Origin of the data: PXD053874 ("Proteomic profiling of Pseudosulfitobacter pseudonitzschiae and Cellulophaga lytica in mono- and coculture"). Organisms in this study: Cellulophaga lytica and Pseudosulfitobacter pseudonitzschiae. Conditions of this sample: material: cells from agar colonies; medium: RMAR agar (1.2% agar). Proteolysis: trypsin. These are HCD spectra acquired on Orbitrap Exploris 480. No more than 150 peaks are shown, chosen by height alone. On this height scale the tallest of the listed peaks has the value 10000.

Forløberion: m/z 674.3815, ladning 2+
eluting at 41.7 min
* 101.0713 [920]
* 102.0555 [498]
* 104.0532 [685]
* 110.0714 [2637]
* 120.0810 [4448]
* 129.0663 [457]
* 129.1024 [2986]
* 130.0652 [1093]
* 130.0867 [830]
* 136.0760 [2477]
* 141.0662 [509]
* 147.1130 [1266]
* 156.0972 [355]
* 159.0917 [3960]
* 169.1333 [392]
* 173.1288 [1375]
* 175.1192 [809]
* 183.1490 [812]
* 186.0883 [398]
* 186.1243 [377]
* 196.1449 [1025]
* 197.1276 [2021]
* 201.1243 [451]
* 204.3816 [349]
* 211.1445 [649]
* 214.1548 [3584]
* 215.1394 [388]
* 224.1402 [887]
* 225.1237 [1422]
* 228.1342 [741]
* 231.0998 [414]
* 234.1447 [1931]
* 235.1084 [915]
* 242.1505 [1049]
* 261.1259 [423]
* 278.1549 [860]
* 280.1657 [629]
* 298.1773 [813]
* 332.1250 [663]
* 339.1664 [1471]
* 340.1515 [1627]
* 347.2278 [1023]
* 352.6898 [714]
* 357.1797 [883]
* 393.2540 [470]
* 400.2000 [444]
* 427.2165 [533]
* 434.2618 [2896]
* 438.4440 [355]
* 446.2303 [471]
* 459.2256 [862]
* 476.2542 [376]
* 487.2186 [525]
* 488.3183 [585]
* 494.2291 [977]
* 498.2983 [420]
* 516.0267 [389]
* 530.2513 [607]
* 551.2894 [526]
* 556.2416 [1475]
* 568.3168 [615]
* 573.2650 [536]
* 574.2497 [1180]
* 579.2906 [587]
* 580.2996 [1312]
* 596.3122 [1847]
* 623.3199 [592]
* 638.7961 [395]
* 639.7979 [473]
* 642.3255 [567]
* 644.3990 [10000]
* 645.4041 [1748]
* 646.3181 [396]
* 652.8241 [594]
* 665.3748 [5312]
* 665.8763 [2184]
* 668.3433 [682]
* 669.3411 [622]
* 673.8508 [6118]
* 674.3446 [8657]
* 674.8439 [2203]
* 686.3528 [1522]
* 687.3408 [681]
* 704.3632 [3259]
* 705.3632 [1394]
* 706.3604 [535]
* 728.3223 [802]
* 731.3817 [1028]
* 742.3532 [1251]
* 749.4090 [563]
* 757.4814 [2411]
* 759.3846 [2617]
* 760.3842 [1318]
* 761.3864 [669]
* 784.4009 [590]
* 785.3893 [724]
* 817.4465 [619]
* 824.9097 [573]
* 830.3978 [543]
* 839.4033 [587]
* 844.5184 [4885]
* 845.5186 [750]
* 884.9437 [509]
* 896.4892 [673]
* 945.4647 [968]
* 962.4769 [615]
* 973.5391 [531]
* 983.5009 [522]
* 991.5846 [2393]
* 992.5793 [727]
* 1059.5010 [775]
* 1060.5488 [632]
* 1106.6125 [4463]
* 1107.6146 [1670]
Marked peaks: y1 (147.1130); y2 (234.1447); y3 (347.2278); y4 (434.2618); y6 (644.3990); y7 (757.4814); y8 (844.5184); y9 (991.5846); y10 (1106.6125); b2 (242.1505); b3 (357.1797); b6 (704.3632); y1-H2O (129.1024); y1-NH3 (130.0867); b2-H2O (224.1402); b2-NH3 (225.1237); b3-H2O (339.1664); b3-NH3 (340.1515); b4-NH3 (487.2186); b5-H2O (573.2650); b5-NH3 (574.2497); b6-H2O (686.3528); b6-NH3 (687.3408); b8-H2O (896.4892); a1 (101.0713); a2 (214.1548); precursor-H2O++ (665.3748); int. SL-CO (173.1288); int. LP-CO (183.1490); int. SL (201.1243); int. LP (211.1445); int. FS (235.1084); int. SLP-H2O (280.1657); int. SLP (298.1773); immonium F (120.0810); y6 isotope (645.4041); precursor-H2O++ isotope (665.8763); b6 isotope (705.3632); b6 2nd isotope (706.3604); y8 isotope (845.5186); y9 isotope (992.5793); y10 isotope (1107.6146)
Best match: QLDFSLPISLSK
Reliability: 99%
Modified residues: none | Monoisotopic mass: 1346.7446 Da | Mass error: +2.9 ppm | Share of listed intensity explained: 52% | Cleavages seen: 9 of 11 | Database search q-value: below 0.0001 | Organism: Cellulophaga lytica | Observed mass: 1346.748 Da